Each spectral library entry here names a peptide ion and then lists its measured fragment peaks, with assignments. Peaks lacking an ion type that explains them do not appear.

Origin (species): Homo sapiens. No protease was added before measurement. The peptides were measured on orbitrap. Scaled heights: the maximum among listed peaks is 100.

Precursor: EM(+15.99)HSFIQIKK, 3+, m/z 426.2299
(102.056,27) [a1]
(110.072,34) [immonium H]
(120.081,43) [immonium F]
(129.102,100) [y1-H2O]
(130.086,13) [y1-NH3]
(147.113,26) [y1]
(250.165,12) [y4-NH3²⁺]
(275.209,24) [y2]
(388.293,22) [y3]
(483.167,30) [b4-H2O]
(499.324,54) [y4-NH3]
(516.350,28) [y4]
(630.236,49) [b5-H2O]
(648.245,10) [b5]
(743.321,7) [b6-H2O]
ID confidence: very high, 99%

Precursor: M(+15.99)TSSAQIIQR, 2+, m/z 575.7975
(84.044,11) [immonium Q-NH3]
(86.097,20) [immonium L/I]
(101.072,6) [immonium Q]
(175.119,47) [y1]
(185.092,7) [b2-CH4SO]
(221.096,19) [a2]
(231.080,7) [b2-H2O]
(249.091,35) [b2]
(286.151,9) [y2-NH3]
(303.178,19) [y2]
(416.262,29) [y3]
(529.346,27) [y4]
(657.405,39) [y5]
(728.442,30) [y6]
(815.474,56) [y7]
(902.508,100) [y8]
(1003.557,13) [y9]
ID confidence: very high, 99%

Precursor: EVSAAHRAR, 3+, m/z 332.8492
(84.046,9) [immonium E-H2O]
(102.056,7) [a1]
(110.072,17) [immonium H]
(112.087,2) [immonium R-NH3]
(175.120,10) [y1]
(211.108,5) [b2-H2O]
(261.649,2) [y4-NH3²⁺]
(270.161,2) [y4²⁺]
(376.198,5) [b7²⁺]
(434.253,3) [y8²⁺]
(593.323,3) [y5-NH3]
(610.356,20) [y5]
(681.384,16) [y6]
(751.373,5) [b7]
(768.422,100) [y7]
ID confidence: very high, 99%

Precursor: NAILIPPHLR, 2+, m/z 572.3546
(86.097,100) [immonium L/I]
(158.093,7) [a2]
(175.119,20) [y1]
(186.088,14) [b2]
(271.179,3) [a3]
(298.213,11) [internal AIL]
(299.172,33) [b3]
(310.187,5) [y5²⁺]
(412.258,12) [b4]
(602.345,3) [y5-NH3]
(619.369,58) [y5]
(732.454,20) [y6]
(845.536,27) [y7]
(958.615,4) [y8]
ID confidence: very high, 98%